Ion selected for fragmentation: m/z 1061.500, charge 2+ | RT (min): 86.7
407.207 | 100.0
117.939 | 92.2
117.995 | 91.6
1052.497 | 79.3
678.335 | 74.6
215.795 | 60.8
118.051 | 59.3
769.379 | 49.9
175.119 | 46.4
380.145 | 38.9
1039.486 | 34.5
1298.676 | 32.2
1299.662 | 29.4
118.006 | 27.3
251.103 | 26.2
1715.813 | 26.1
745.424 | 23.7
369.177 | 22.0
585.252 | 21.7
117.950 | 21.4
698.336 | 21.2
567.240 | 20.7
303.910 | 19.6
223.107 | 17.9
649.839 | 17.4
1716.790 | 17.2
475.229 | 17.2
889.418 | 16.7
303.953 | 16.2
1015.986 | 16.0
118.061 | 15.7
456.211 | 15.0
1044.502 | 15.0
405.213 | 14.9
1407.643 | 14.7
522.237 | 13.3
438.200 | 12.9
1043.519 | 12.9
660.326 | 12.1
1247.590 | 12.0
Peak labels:
- 175.119: y1
- 407.207: y3
- 522.237: y4
- 678.335: y5
- 769.379: y13^2
- 369.177: b4
- 456.211: b5
- 585.252: b6
- 698.336: b7
- 1715.813: b16
- 660.326: y5-18
- 889.418: y7-17
- 1407.643: y12-17
- 438.200: b5-18
- 567.240: b6-18
- 1052.497: p-18^2
Matches:
1. [-17.0265]-QVSASELC[+57.0215]TSGILDRDTMR | 90%
Mods: cyclisation to pyroglutamate on the N-terminus and carbamidomethylation on C8 | Calculated monoisotopic mass: 2120.9831 Da | Matched intensity: 43% | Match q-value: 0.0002 | Protein match: Epiplakin (Eppk1, Q8R0W0) | Species: Mus musculus | Precursor neutral mass: 2120.985 Da | Order not fixed by the main ion series: Q1-A4, C8-D14, T17-M18

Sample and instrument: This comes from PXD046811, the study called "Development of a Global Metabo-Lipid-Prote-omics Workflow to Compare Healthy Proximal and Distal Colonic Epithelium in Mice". Source organism: Mus musculus. Sample conditions: genotype: wild type; health: healthy. The peptides come from proteins digested with trypsin. The measurements used Q Exactive HF-X as the mass spectrometer and HCD for fragmentation.